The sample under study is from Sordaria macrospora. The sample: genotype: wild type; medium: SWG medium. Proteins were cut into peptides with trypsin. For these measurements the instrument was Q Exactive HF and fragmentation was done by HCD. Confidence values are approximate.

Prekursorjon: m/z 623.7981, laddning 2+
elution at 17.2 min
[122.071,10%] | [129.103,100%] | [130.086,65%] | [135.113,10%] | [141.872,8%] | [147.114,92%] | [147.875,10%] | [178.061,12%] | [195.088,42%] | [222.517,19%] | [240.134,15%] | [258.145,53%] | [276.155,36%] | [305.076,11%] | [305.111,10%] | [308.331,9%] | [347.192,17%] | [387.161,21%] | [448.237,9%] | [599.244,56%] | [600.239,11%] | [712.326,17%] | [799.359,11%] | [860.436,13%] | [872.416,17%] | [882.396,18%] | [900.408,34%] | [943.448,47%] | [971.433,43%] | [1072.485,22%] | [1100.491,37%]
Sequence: [Formyl]-SDRPDLSTAEK (fair); S[Formyl]DRPDLSTAEK (speculative)
The doubt is over which residue is modified.
Peak labels for the leading candidate:
y1-H2O 129.103
y1-NH3 130.086
y1 147.114
y2-H2O 258.145
y2 276.155
y3 347.192
b3 387.161
y4 448.237
b5 599.244
b6 712.326
b7 799.359
y8 860.436
a8 872.416
b8-H2O 882.396
b8 900.408
a9 943.448
b9 971.433
a10 1072.485
b10 1100.491